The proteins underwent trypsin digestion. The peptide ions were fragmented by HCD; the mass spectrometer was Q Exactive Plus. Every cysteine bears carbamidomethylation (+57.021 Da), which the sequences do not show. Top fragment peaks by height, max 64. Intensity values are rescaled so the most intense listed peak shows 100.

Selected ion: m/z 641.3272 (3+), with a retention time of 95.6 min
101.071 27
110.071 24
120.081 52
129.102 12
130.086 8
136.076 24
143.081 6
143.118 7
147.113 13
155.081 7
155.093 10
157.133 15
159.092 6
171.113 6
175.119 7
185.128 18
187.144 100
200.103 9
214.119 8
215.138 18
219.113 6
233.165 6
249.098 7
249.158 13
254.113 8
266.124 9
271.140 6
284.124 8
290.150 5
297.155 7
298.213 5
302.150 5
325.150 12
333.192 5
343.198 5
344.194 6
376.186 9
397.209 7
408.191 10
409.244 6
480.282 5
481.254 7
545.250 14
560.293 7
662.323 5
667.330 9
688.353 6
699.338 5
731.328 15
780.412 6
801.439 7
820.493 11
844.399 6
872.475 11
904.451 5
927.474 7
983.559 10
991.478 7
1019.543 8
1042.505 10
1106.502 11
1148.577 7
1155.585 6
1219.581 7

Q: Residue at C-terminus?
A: The residue is lysine (K).

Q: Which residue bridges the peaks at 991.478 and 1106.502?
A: The spacing of 115.024 matches aspartate (D), whose residue mass is 115.027.

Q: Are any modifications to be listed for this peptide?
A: Yes. Modification list: oxidation on M15.

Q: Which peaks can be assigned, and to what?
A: y1 +K (147.113) | y3 +NM(+15.99) (408.191) | y4 +H (545.250) | y5 +W (731.328) | y6 +L (844.399) | y7 +F (991.478) | y8 +D (1106.502) | y9 +L (1219.581) | b2 +TL (215.138) | b3 +Q (343.198) | y1-H2O (129.102) | y1-NH3 (130.086) | y3-CH4SO (344.194) | y4-CH4SO (481.254) | y5-CH4SO (667.330) | y6-CH4SO (780.412) | y8-CH4SO (1042.505) | y9-CH4SO (1155.585) | b4-NH3 (397.209) | a2 (187.144) | internal AA (143.081) | internal QA (200.103) | internal AAA (214.119) | internal AF (219.113) | internal QAA (271.140) | internal AAF (290.150) | internal FLD (376.186) | Imm-Q (101.071) | Imm-H (110.071) | Imm-F (120.081) | Imm-W (159.092)

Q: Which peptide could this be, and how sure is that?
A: TLQAAAFLDFLWHNM(+15.99)K
Posterior probability: 99%